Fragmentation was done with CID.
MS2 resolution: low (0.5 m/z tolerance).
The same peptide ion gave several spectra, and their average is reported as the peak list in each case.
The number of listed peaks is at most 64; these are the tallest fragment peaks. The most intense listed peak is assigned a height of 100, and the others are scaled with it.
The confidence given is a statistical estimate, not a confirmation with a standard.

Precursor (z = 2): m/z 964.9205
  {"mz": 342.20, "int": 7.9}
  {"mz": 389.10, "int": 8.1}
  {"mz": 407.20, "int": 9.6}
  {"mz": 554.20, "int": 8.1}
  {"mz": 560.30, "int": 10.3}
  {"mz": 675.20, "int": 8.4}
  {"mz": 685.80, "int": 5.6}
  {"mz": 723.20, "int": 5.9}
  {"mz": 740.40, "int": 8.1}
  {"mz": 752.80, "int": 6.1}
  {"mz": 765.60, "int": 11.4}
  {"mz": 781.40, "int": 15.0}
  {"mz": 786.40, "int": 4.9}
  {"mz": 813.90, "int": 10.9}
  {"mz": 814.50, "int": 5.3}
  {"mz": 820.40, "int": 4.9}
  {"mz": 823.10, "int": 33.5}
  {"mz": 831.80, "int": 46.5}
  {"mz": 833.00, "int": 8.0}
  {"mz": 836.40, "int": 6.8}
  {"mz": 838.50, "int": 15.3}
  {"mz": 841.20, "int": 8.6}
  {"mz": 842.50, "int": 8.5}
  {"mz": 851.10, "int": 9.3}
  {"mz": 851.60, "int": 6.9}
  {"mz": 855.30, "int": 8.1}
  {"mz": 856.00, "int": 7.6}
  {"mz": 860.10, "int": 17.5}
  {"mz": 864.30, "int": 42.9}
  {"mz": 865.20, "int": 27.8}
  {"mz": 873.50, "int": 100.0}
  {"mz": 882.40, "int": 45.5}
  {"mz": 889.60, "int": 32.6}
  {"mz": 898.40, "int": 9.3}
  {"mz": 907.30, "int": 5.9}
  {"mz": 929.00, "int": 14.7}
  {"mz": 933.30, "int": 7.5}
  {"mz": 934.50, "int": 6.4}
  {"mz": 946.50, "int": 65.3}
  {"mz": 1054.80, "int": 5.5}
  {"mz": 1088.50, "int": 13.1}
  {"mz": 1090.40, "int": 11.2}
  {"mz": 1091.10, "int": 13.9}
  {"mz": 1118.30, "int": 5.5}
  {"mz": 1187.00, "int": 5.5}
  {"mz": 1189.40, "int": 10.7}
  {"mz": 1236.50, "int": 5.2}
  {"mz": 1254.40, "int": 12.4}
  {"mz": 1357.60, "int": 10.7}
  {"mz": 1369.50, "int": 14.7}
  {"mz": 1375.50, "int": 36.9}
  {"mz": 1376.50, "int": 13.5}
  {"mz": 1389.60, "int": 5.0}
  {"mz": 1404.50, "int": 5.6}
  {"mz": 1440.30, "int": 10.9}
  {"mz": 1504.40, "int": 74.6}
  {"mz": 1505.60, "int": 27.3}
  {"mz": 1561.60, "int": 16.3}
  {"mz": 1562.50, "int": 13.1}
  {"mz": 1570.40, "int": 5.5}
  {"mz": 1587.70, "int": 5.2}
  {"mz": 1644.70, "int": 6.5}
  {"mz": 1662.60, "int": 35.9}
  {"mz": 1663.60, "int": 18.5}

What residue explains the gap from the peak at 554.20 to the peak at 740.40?
The observed gap, 186.20, agrees with the residue mass of tryptophan (W), 186.08.

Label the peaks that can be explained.
342.20  b3
407.20  y4-H2O
554.20  y5
560.30  b5
675.20  b6
723.20  y6-NH3
740.40  y6
752.80  b12²⁺
781.40  b13²⁺
820.40  b7-H2O
831.80  b14²⁺
841.20  y7
882.40  b15²⁺
898.40  y15-H2O²⁺
907.30  y15²⁺
933.30  b8-H2O
1088.50  b9
1189.40  b10
1236.50  y10-H2O
1254.40  y10
1357.60  b11-H2O
1369.50  y11
1375.50  b11
1376.50  b11+i
1440.30  y12
1504.40  b12
1505.60  b12+i
1561.60  b13
1562.50  b13+i
1587.70  y13
1644.70  b14-H2O
1662.60  b14
1663.60  b14+i

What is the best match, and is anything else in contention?
DPEFADYLHTWEGTTF, probability 99%